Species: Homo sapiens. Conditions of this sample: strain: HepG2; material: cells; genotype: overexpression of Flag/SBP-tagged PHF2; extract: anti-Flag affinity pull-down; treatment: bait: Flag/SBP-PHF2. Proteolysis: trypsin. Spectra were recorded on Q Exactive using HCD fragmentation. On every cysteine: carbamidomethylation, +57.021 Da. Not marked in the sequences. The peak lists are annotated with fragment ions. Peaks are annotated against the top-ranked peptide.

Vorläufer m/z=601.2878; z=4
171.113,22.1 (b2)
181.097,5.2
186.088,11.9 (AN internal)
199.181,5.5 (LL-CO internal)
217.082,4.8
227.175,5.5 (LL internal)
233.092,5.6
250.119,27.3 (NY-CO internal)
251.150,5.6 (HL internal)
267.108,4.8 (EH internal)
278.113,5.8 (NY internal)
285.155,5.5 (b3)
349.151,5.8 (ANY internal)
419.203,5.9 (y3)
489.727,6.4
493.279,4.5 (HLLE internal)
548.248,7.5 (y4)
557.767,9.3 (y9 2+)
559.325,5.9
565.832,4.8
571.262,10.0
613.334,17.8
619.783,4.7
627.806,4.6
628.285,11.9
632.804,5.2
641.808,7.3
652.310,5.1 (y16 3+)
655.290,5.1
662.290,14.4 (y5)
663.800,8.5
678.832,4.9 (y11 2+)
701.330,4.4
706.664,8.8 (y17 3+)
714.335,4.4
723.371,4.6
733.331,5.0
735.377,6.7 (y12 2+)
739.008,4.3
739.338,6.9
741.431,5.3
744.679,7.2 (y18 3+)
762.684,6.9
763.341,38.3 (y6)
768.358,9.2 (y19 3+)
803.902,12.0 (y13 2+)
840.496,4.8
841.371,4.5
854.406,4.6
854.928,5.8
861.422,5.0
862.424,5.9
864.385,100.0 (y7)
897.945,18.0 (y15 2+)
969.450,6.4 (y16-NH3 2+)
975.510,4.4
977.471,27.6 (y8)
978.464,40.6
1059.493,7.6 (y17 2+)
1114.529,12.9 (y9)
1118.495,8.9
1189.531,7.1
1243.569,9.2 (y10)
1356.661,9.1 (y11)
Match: VANYCSTHLLEHITTNED[Dehydrated]FR
Match confidence: probable
Other contenders: none
Modifications: dehydration on D18
Elemental formula: C104H156N30O34S
Monoisotopic mass: 2401.1121 Da
Precursor mass error: +4.2 ppm
Explained intensity: 64%
Bond coverage: 16 of 19
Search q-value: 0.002
Observed mass: 2401.122 Da